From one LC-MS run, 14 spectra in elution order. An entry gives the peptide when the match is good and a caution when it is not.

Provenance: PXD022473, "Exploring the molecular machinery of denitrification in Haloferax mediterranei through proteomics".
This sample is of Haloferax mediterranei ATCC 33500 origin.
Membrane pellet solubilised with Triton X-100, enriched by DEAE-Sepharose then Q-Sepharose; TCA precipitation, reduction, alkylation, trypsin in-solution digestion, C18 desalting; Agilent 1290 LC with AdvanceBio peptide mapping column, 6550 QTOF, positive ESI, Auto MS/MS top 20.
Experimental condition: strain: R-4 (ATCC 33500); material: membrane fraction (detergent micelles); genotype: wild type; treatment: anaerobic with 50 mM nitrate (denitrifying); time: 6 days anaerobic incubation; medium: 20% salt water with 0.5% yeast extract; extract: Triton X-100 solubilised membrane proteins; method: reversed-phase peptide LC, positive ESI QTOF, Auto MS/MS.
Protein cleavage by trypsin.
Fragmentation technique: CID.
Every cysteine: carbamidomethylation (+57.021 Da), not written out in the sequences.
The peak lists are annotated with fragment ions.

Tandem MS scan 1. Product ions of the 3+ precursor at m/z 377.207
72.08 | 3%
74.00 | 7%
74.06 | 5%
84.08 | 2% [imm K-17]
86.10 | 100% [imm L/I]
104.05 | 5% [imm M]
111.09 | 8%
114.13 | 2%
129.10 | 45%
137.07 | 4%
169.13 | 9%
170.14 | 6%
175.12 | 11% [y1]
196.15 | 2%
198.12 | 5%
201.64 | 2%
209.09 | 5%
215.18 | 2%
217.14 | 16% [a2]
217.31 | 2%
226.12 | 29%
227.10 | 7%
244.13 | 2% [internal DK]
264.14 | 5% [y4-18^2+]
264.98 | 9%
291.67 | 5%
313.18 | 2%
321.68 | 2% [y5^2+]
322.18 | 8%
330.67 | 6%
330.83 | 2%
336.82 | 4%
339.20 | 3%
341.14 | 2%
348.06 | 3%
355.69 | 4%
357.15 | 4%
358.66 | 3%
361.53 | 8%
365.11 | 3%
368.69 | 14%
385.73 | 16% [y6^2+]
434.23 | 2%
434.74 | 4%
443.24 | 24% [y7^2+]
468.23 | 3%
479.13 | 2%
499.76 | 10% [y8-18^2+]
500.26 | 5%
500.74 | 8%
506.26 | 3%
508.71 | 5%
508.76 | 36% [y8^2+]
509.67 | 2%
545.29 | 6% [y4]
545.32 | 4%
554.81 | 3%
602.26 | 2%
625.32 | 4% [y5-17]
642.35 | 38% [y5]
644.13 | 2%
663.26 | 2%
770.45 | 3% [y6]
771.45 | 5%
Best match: LMDKPEQIR
Chance of being right: 0.99
PTMs: none
Calculated mass: 1128.5961 Da
Explained intensity: 51%

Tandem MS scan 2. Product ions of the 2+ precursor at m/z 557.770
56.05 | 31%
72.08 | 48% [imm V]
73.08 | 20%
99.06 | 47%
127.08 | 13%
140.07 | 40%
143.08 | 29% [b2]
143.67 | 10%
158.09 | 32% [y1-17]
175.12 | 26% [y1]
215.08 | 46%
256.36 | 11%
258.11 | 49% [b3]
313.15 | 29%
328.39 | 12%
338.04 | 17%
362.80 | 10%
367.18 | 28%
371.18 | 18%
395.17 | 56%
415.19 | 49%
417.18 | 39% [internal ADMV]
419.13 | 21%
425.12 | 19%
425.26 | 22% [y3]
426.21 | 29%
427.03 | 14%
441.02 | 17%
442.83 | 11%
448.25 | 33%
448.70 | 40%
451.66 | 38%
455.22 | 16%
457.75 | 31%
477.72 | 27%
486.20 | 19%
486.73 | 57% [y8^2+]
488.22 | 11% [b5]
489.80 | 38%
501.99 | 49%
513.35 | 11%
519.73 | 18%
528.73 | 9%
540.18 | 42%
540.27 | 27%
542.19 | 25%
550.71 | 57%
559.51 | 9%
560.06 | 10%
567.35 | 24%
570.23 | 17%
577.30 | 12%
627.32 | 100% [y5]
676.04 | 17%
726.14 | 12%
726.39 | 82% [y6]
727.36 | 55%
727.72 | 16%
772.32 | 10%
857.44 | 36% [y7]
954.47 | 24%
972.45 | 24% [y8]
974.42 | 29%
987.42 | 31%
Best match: AADMVSDHIR
Chance of being right: 0.99
PTMs: none
Calculated mass: 1113.5237 Da
Explained intensity: 30%

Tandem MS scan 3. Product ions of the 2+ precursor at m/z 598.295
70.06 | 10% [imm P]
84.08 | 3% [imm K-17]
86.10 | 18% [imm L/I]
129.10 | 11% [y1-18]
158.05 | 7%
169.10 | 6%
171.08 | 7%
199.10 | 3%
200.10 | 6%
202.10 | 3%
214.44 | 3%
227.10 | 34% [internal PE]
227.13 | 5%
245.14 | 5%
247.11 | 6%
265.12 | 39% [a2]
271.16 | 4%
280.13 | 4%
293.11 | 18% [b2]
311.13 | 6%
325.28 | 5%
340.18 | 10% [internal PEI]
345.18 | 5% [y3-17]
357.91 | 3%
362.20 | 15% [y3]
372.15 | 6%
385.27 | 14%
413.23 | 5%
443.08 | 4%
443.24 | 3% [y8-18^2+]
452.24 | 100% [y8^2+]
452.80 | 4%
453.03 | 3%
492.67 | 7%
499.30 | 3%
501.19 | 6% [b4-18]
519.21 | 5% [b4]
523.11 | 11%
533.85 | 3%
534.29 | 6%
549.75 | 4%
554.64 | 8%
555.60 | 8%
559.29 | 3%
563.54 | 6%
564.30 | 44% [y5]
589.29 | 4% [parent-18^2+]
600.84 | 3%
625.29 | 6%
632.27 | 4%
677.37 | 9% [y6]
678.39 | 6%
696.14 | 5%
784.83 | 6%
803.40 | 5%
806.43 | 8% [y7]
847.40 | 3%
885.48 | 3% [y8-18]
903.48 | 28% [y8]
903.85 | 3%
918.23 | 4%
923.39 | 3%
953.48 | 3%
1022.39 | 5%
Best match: EYPEITTQSK
Chance of being right: 0.99
PTMs: none
Calculated mass: 1194.5768 Da
Explained intensity: 62%

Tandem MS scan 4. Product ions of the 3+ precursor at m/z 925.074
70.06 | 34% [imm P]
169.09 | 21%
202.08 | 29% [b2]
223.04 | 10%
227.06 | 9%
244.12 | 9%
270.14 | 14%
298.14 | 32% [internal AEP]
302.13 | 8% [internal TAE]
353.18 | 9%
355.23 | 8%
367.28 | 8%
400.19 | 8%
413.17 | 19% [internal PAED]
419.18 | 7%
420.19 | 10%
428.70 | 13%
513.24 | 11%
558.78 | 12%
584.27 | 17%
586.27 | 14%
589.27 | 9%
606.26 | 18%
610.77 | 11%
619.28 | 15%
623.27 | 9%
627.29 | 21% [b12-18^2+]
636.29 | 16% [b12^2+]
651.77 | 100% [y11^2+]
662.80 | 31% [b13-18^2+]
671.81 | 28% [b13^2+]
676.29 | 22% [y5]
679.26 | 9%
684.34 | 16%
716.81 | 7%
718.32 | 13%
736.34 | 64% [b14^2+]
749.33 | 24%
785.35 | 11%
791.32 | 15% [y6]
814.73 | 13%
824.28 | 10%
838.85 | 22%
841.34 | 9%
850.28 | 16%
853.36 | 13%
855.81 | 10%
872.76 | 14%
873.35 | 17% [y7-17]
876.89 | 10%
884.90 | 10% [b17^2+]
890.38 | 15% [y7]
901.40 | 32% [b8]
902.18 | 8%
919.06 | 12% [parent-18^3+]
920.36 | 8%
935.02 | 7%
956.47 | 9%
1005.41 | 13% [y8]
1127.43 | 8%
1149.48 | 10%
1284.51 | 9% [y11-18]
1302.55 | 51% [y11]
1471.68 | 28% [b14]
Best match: SNADEDRIPATTAEPAEDVDEQEDR
Chance of being right: 0.90
PTMs: none
Calculated mass: 2772.1958 Da
Explained intensity: 55%

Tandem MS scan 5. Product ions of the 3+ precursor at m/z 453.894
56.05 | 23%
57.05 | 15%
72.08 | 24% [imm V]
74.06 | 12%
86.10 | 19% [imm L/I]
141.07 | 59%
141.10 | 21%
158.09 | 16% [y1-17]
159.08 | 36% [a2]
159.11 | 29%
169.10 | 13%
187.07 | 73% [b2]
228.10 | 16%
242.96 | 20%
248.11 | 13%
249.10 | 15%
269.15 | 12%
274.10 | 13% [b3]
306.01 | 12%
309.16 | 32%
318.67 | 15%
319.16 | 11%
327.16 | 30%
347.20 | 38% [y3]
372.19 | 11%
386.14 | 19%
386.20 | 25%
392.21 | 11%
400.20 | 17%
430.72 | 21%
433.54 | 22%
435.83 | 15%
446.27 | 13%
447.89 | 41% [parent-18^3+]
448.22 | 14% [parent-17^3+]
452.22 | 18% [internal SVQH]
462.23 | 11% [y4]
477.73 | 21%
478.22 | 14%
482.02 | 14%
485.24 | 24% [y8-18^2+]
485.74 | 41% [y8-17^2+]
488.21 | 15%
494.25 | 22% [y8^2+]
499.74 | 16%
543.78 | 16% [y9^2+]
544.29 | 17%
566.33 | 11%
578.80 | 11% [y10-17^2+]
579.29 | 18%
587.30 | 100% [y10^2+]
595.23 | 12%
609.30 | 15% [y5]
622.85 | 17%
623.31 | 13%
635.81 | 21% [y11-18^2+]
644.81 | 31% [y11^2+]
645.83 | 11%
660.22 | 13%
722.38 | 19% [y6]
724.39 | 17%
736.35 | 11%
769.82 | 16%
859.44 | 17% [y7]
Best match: ADSVQHLFDTAR
Chance of being right: 0.99
PTMs: none
Calculated mass: 1358.6579 Da
Explained intensity: 46%

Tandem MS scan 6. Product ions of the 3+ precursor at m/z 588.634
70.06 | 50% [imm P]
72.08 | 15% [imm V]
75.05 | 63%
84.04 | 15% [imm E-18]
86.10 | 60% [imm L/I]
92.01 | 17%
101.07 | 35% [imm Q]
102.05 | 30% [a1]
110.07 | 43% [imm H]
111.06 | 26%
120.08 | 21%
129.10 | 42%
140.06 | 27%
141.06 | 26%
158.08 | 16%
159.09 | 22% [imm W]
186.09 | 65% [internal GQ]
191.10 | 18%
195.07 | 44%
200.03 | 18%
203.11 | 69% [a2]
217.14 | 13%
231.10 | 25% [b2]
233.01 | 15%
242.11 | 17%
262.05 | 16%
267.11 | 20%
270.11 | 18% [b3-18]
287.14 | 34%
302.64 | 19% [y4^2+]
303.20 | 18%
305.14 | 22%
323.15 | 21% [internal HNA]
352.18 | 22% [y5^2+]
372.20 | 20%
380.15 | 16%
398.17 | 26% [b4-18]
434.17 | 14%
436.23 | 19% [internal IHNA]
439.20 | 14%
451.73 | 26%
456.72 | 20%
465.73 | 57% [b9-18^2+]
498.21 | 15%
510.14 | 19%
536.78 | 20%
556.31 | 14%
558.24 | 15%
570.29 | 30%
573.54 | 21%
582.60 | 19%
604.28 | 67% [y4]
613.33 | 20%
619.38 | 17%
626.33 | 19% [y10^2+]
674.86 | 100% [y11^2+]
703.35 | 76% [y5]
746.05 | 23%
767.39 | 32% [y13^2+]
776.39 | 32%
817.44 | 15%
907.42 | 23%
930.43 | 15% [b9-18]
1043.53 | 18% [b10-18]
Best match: ETGQPIHNAIVWQDR
Chance of being right: 0.90
PTMs: none
Calculated mass: 1762.8751 Da
Explained intensity: 52%

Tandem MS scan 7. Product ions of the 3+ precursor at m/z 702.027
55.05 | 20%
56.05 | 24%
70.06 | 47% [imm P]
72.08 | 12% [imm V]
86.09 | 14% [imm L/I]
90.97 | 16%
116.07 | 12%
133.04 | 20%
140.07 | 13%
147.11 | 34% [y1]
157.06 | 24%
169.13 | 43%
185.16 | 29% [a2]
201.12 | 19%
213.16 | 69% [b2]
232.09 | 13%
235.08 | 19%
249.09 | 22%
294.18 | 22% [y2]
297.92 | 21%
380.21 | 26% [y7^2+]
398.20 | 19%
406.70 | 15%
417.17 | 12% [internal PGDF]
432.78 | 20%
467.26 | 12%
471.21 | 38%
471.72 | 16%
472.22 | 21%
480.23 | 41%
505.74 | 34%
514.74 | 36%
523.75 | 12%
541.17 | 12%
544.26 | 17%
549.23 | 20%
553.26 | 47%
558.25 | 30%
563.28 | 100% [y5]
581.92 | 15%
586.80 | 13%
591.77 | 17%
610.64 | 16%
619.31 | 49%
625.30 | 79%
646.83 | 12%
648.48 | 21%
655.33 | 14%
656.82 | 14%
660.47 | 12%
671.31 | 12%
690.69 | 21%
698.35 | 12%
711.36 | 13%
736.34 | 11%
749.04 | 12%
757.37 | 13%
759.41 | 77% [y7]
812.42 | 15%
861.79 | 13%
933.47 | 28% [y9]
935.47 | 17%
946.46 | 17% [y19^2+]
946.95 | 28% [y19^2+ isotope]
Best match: LVPPGSTTVATM[Oxidation]SSPVPGDFK
Chance of being right: 0.90
PTMs: oxidation on M12
Calculated mass: 2103.0558 Da
Explained intensity: 33%

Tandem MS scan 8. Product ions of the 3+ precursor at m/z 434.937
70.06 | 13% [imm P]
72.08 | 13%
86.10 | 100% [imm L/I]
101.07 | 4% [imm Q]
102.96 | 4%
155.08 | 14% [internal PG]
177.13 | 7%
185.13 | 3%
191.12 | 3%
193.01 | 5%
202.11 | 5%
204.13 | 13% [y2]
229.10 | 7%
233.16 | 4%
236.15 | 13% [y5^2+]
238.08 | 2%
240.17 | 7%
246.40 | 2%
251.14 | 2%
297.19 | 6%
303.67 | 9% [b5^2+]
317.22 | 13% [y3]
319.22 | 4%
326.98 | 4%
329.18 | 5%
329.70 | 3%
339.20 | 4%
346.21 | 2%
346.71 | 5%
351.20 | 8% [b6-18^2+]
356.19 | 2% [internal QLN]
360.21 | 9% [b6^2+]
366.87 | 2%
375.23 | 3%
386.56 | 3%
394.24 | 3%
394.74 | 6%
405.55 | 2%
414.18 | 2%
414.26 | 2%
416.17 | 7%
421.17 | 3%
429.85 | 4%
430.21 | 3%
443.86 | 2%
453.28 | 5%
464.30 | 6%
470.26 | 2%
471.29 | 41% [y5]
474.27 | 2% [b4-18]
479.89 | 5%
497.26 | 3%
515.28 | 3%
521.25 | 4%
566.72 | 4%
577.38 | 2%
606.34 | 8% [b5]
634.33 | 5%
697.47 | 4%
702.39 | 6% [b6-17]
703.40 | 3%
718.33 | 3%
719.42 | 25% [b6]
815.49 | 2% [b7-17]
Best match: LHQLNLLPGIGK
Chance of being right: 0.90
PTMs: none
Calculated mass: 1301.7820 Da
Explained intensity: 60%

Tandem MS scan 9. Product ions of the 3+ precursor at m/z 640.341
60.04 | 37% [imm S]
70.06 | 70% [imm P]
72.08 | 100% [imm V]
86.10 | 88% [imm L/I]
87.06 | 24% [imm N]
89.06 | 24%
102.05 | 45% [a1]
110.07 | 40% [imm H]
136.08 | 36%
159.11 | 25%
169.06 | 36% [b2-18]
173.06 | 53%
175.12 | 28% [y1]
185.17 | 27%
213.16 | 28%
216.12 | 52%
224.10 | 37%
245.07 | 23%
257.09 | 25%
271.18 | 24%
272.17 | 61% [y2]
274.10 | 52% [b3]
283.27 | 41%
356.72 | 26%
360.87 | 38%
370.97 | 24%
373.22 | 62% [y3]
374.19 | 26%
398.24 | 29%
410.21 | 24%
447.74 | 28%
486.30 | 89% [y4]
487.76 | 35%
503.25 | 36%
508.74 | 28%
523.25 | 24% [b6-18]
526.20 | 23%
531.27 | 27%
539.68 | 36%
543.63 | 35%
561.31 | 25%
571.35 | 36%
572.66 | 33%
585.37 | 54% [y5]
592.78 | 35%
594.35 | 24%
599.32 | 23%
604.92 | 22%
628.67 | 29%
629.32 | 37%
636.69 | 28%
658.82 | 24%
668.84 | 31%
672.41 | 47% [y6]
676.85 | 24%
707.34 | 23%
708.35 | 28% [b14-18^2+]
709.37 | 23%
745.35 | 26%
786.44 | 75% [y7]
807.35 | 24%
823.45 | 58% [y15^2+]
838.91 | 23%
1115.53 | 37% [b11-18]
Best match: EGSPGLLHNDLNSVLTPR
Chance of being right: 0.90
PTMs: none
Calculated mass: 1917.9908 Da
Explained intensity: 45%

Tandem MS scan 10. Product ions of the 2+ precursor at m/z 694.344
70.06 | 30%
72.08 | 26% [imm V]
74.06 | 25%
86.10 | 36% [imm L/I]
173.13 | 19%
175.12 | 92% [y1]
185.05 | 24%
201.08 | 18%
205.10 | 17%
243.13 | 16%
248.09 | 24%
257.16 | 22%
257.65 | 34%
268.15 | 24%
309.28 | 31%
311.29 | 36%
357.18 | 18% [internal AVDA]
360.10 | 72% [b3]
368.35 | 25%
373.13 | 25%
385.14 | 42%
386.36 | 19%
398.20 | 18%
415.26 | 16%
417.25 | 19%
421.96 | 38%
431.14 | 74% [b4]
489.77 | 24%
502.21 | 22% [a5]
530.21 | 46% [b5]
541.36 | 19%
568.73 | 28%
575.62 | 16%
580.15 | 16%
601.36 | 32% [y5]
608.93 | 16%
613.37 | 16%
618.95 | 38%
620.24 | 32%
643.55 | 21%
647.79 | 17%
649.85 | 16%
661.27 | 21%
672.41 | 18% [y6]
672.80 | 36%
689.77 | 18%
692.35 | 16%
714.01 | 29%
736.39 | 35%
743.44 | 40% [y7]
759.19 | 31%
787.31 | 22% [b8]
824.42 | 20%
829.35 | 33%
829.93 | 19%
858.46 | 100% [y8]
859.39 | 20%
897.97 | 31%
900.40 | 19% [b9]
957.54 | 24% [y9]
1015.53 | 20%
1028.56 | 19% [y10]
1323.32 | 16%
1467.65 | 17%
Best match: DDEAVDAALEAIR
Chance of being right: 0.90
PTMs: none
Calculated mass: 1386.6627 Da
Explained intensity: 37%

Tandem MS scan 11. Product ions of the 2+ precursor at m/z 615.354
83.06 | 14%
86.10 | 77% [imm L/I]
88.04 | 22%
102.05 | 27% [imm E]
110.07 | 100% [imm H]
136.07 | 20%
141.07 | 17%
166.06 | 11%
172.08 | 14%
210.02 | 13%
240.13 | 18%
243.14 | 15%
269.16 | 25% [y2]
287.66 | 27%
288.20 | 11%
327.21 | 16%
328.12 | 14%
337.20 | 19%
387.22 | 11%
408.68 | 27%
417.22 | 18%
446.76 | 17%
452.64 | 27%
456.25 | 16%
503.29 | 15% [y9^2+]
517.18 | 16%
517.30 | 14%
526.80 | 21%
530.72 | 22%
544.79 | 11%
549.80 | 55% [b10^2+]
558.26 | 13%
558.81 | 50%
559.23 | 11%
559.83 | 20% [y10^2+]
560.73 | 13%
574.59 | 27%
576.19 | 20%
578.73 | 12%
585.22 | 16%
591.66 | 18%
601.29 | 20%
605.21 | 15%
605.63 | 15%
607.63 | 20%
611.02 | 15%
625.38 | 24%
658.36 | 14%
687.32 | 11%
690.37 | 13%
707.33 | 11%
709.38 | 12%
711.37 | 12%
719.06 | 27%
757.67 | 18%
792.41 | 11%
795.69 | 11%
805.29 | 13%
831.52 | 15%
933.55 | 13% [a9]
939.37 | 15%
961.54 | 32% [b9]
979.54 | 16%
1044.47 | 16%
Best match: [Gln->pyro-Glu]-QIAGIRPLEHL
Chance of being right: 0.90
PTMs: cyclisation to pyroglutamate on the N-terminus
Calculated mass: 1228.6928 Da
Explained intensity: 28%

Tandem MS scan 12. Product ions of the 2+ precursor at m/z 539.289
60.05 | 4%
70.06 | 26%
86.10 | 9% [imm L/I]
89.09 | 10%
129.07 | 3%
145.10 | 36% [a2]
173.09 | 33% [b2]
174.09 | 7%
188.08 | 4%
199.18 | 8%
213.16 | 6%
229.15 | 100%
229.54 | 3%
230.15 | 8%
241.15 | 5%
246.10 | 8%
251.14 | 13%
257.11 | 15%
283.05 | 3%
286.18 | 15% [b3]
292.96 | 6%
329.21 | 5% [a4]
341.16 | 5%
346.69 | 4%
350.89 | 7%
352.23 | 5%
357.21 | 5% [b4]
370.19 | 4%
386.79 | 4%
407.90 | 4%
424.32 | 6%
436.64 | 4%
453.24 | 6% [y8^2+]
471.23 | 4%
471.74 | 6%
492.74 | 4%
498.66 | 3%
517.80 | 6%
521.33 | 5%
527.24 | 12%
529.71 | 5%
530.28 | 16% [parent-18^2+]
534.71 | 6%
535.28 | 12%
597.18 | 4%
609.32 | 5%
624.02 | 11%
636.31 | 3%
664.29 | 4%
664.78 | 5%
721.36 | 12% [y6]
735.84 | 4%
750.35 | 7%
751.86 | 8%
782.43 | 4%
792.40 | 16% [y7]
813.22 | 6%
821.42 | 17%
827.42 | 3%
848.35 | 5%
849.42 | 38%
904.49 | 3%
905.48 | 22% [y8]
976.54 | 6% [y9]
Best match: TALAFDRAGR
Chance of being right: 0.35
Alternative assignments: TLAAFDRAGR (prob. 0.35)
These differ by one swap of neighbours.

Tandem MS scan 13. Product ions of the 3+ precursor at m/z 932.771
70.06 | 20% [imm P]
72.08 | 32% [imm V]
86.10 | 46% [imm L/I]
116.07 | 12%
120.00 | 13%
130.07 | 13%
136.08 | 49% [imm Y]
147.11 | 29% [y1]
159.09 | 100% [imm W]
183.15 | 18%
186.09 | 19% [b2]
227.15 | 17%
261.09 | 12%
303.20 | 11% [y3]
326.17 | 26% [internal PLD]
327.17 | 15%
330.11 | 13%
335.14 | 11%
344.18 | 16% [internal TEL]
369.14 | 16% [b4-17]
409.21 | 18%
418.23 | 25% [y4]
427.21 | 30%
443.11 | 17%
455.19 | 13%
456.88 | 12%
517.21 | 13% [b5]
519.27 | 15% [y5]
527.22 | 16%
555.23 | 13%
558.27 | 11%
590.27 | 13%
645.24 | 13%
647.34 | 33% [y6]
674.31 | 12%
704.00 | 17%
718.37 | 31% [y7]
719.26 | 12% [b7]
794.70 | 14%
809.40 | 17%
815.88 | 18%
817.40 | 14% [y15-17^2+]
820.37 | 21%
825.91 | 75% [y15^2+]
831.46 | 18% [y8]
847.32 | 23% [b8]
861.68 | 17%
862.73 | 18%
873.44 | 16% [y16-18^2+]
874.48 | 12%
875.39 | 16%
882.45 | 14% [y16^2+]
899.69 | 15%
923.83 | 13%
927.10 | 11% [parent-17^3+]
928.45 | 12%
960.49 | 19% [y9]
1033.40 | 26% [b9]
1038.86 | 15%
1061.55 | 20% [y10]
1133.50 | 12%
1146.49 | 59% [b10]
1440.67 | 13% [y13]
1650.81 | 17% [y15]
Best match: QGAEMSDQWLPLDTYTELAQTDGVK
Chance of being right: 0.99
PTMs: none
Calculated mass: 2795.2960 Da
Explained intensity: 62%

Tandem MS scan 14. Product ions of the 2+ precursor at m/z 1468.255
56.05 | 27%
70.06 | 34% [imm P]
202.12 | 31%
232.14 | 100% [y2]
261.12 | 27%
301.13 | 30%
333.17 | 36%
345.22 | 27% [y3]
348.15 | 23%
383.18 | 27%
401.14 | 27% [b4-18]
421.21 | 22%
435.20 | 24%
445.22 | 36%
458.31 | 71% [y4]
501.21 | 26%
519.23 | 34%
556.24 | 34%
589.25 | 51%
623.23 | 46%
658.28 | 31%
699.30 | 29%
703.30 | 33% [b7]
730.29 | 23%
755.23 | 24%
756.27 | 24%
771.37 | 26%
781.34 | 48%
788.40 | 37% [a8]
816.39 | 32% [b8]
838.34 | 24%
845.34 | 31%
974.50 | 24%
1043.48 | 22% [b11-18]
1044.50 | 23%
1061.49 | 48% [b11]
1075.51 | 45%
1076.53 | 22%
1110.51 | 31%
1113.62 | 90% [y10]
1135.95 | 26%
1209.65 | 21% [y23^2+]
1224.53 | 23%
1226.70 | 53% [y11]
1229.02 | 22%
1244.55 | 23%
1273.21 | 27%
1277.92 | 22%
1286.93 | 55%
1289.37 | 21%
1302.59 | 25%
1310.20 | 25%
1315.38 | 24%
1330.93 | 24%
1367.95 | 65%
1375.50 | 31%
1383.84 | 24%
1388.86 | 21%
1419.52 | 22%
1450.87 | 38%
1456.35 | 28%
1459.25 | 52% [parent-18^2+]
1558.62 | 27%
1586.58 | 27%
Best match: GMETVANIGTSPSTTYVLPQELTSLLGR
Chance of being right: 0.90
PTMs: none
Calculated mass: 2934.5008 Da
Explained intensity: 30%